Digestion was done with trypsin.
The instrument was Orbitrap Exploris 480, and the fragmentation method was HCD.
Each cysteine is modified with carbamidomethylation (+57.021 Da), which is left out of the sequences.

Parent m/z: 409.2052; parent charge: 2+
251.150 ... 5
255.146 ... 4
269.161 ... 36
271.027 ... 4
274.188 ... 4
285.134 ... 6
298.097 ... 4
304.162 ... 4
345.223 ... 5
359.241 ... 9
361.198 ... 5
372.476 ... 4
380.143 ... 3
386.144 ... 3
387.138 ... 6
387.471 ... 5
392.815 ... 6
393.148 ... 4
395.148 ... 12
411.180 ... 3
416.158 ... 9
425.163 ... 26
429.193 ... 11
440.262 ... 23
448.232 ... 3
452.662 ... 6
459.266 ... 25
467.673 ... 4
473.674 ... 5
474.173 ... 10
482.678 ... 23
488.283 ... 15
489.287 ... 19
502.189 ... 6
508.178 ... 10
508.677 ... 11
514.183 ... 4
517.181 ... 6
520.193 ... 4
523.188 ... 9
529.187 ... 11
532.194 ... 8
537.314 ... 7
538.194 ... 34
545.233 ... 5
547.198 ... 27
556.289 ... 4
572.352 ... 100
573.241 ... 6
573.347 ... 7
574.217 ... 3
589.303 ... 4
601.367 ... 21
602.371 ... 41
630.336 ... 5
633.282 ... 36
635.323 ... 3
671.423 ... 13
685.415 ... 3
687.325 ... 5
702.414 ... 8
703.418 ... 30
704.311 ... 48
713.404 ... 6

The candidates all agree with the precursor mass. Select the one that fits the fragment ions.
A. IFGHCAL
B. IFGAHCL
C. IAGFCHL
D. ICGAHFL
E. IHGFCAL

C
b and y ions matched in the spectrum: 1 for A, 2 for B, 4 for C, 1 for D and 2 for E.

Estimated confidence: very likely
Annotated peaks: 251.150 [y2-H2O] | 269.161 [y2] | 411.180 [y3-H2O] | 429.193 [y3] | 633.282 [y5] | 704.311 [y6]